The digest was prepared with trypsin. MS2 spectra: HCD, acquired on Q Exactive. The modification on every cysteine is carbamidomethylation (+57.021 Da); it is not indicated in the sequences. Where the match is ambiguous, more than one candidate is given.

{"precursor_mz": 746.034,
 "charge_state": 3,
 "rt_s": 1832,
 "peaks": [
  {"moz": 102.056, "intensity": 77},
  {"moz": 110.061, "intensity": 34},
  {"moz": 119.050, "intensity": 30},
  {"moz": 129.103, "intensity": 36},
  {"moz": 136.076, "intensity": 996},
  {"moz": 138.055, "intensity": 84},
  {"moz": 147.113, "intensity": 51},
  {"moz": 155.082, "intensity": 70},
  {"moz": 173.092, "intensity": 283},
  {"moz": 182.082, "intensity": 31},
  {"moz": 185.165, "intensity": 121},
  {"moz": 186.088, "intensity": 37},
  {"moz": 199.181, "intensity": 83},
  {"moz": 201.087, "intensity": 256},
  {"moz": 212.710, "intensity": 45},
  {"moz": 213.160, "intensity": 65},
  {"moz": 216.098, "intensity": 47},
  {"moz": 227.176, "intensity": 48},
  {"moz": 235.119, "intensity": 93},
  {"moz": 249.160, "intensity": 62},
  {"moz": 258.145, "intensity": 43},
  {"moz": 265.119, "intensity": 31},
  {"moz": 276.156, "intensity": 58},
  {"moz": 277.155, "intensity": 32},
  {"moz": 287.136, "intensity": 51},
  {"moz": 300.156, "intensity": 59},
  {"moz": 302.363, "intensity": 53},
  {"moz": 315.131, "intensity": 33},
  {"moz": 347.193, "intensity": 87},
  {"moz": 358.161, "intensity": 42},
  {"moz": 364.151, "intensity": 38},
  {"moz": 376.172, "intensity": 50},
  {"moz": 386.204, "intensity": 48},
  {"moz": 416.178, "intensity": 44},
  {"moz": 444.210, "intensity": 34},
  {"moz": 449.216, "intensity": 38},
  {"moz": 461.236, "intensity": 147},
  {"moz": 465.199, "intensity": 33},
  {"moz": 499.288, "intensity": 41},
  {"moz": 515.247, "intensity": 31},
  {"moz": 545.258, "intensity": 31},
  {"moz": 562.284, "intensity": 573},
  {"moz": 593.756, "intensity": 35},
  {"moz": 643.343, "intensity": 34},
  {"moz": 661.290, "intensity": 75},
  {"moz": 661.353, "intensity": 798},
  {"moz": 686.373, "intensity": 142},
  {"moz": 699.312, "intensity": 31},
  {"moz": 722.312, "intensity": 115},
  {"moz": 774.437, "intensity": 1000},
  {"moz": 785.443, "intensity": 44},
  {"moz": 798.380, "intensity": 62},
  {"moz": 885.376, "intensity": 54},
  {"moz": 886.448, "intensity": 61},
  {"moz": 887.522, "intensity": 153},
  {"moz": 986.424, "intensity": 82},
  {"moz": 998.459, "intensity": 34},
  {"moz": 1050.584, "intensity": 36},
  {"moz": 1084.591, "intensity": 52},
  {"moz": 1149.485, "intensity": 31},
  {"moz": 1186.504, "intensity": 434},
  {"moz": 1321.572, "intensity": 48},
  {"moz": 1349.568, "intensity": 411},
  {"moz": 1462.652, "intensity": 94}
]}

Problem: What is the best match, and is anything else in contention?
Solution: AEYTPHVDTGDYIIVTNAEK
Estimated probability: 99%
Lower-ranked matches: -

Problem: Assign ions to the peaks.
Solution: 774.437 y7 | 136.076 imm(Y) | 661.353 y6 | 562.284 y5 | 1186.504 b11 | 1349.568 b12 | 173.092 a2 | 201.087 b2 | 887.522 y8 | 461.236 y4 | 185.165 int. IV-CO | 1462.652 b13 | 235.119 int. PH | 347.193 y3 | 199.181 int. II-CO | 102.056 imm(E) | 213.160 int. IV | 249.160 int. YI-CO | 798.380 b7 | 886.448 y16²⁺ | 276.156 y2 | 147.113 y1 | 287.136 int. TNA | 386.204 int. VTNA | 1321.572 a12 | 227.176 int. II | 216.098 int. TN | 416.178 int. TNAE | 258.145 y2-H2O | 364.151 b3 | 449.216 int. PHVD | 186.088 int. NA | 1050.584 y9 | 129.103 y1-H2O | 593.756 b11²⁺ | 444.210 y4-NH3 | 643.343 y6-H2O | 315.131 int. NAE | 465.199 b4 | 277.155 int. YI | 545.258 y5-NH3 | 699.312 b6 | 265.119 int. YT